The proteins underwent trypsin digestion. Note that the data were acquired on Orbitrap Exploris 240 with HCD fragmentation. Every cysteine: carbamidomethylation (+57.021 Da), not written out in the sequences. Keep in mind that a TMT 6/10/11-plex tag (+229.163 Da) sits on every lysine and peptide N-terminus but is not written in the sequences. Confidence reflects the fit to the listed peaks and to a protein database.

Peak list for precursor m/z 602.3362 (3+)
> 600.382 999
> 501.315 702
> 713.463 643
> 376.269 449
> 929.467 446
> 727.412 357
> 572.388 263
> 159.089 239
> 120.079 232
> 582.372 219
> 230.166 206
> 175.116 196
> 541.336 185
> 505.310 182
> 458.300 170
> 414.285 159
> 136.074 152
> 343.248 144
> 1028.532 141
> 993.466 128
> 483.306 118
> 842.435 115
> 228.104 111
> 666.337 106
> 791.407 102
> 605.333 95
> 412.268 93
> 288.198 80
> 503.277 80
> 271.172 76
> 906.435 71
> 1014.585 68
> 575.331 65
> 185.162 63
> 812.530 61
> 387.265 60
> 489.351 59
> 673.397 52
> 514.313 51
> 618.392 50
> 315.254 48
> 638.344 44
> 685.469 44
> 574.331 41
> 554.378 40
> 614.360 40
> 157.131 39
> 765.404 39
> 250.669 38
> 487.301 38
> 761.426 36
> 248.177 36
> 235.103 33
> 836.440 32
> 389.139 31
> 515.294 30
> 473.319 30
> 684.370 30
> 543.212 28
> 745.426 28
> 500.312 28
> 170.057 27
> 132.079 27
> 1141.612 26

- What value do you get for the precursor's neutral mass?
  M = (m/z − 1.00728) × 3 = 1803.987 Da.

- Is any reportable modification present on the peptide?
  Yes, it carries oxidation on M10.

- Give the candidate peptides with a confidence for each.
  LASVLVSDWM[Oxidation]AVIR [99%]

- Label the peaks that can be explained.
  159.09 [immonium W] | 175.12 [y1] | 230.17 [cleaved tag] | 271.17 [y2-17] | 288.20 [y2] | 315.25 [a1] | 343.25 [b1] | 387.27 [y3] | 389.14 [int(SDW)] | 414.29 [b2] | 458.30 [y4] | 473.32 [a3] | 483.31 [b3-18] | 501.32 [b3] | 541.34 [y5-64] | 572.39 [a4] | 582.37 [b4-18] | 600.38 [b4] | 605.33 [y5] | 685.47 [a5] | 713.46 [b5] | 727.41 [y6-64] | 791.41 [y6] | 812.53 [b6] | 842.44 [y7-64] | 906.44 [y7] | 929.47 [y8-64] | 993.47 [y8] | 1014.59 [b8] | 1028.53 [y9-64] | 1141.61 [y10-64]

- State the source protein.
  Serine/threonine-protein phosphatase 1 regulatory subunit 10 (Ppp1r10, Q80W00), residues 132 to 145.

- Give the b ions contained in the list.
  b1, b2, b3, b4, b5, b6 and b8.